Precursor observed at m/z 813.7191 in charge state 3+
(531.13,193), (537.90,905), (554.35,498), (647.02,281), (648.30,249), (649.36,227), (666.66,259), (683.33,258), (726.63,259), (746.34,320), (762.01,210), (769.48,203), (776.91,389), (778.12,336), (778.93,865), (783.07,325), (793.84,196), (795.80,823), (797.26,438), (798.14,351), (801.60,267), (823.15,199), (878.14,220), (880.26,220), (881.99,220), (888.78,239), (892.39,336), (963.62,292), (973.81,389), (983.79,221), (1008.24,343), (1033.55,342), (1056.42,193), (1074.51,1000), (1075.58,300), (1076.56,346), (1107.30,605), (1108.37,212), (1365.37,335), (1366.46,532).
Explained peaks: 878.14 y7 | 1074.51 y9 | 537.90 y9²⁺ | 666.66 y11²⁺ | 823.15 y14²⁺ | 973.81 y16²⁺ | 1008.24 b8 | 1107.30 b9 | 1365.37 b11 | 683.33 b11²⁺ | 888.78 b15²⁺ | 1076.56 b18²⁺ | 531.13 y4-NH3 | 1056.42 y9-H2O | 1075.58 y9 isotope | 1108.37 b9 isotope
Putative peptide: (cam)-TGDYWNDVVEEPVNTDLFLR (speculative)
Neutral mass: 2438.135 Da

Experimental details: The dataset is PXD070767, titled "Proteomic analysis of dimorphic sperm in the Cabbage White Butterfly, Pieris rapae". Taxonomy: Pieris rapae rapae. The study characterizes the sperm proteome of the Cabbage White butterfly, comparing fertilizing eupyrene sperm with anucleate apyrene sperm. Sperm morphs were separated by panning from wild-caught adult males, pooled three males per biological replicate (six per morph), and analyzed label-free with technical replicates. Recorded for this sample: health: wild-caught adult male. Protein digestion was performed with trypsin. Instrument: Orbitrap Fusion Lumos, CID. Expect fragment mass errors of up to 0.5 m/z.